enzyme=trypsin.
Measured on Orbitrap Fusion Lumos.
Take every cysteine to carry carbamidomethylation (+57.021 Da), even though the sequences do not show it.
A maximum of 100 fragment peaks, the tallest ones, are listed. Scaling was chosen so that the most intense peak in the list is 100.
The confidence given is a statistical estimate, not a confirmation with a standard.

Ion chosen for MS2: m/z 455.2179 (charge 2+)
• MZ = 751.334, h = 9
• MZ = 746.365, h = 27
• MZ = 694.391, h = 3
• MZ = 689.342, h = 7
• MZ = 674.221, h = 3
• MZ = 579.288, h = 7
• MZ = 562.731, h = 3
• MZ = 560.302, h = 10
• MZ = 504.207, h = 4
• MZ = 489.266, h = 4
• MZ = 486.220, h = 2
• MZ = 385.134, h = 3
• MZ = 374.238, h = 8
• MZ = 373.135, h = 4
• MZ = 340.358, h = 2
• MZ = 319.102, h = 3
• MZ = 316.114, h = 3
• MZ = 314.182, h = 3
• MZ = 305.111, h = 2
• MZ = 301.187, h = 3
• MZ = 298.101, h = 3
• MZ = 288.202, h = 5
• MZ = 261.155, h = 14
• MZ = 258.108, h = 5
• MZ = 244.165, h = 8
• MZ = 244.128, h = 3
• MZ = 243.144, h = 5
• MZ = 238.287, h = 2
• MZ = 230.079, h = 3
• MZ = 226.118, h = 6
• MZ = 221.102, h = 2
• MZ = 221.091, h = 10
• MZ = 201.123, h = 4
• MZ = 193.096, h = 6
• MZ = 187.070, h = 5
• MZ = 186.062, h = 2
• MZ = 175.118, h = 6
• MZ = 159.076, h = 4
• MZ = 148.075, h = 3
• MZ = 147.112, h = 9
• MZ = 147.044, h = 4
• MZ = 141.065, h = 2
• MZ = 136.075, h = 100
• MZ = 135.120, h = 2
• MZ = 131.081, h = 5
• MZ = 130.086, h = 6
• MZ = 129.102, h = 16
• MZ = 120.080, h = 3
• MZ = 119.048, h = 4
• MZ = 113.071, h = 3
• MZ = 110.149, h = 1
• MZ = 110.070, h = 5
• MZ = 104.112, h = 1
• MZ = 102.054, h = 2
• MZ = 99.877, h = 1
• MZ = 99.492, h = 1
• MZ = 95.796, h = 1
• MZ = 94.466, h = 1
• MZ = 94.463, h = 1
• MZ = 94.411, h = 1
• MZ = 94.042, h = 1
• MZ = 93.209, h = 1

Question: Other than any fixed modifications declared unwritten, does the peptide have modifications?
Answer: No, nothing to report.

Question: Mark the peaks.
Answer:
m/z 136.075: Y immonium
m/z 746.365: y7
m/z 129.102: y1-18
m/z 261.155: y2
m/z 221.091: b2
m/z 560.302: y5
m/z 147.112: y1
m/z 374.238: y3
m/z 689.342: y6
m/z 193.096: a2
m/z 130.086: y1-17
m/z 187.070: GE internal
m/z 258.108: GEA internal
m/z 243.144: y2-18
m/z 159.076: GE-28 internal
m/z 489.266: y4
m/z 373.135: GEAD internal
m/z 244.128: y2-17
m/z 316.114: EAD internal
m/z 298.101: EAD-18 internal
m/z 102.054: E immonium

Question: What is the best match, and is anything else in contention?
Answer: YGEADLNK
Certainty: almost certain
Also possible: none

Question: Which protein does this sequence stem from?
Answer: Candidate murein polymerase Glycosyltransferase family 51 (Fjoh_0829, A5FLR4), residues 402 to 409.

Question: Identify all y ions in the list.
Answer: y1, y2, y3, y4, y5, y6 and y7.